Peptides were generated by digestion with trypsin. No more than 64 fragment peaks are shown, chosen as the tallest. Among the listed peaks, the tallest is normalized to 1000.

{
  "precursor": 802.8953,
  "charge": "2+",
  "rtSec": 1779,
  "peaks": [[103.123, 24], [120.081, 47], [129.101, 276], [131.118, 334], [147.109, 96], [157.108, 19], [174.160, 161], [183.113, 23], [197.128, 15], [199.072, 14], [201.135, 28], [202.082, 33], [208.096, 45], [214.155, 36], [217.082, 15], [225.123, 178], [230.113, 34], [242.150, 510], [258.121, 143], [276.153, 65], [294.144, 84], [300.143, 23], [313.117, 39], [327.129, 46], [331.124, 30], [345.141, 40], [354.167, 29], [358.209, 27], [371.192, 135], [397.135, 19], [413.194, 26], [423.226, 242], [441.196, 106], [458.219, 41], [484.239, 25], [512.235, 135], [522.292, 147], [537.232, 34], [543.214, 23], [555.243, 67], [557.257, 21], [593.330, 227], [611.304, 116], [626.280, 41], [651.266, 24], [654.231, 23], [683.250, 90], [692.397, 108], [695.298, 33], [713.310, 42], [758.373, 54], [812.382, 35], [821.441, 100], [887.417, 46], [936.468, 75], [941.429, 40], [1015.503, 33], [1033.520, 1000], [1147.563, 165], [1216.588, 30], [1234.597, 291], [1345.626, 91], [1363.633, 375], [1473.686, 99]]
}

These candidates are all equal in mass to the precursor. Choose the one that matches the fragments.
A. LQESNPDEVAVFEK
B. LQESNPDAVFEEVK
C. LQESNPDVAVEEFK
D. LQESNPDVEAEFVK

Option A. How many b and y ions match? 13 for A, 9 for B, 10 for C and 11 for D.

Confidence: confident
Ion assignments: 120.081 (Imm-F), 129.101 (y1-H2O), 199.072 (int ES-H2O), 202.082 (int SN), 214.155 (a2), 217.082 (int ES), 225.123 (b2-NH3), 242.150 (b2), 276.153 (y2), 313.117 (int ESN-H2O), 327.129 (int NPD), 331.124 (int ESN), 345.141 (int QES), 354.167 (b3-NH3), 371.192 (b3), 423.226 (y3), 441.196 (b4-NH3), 512.235 (int PDEVA), 522.292 (y4), 555.243 (b5-NH3), 593.330 (y5), 611.304 (int PDEVAV), 692.397 (y6), 821.441 (y7), 936.468 (y8), 1015.503 (y9-H2O), 1033.520 (y9), 1147.563 (y10), 1216.588 (y11-H2O), 1234.597 (y11), 1345.626 (y12-H2O), 1363.633 (y12), 1473.686 (y13-H2O)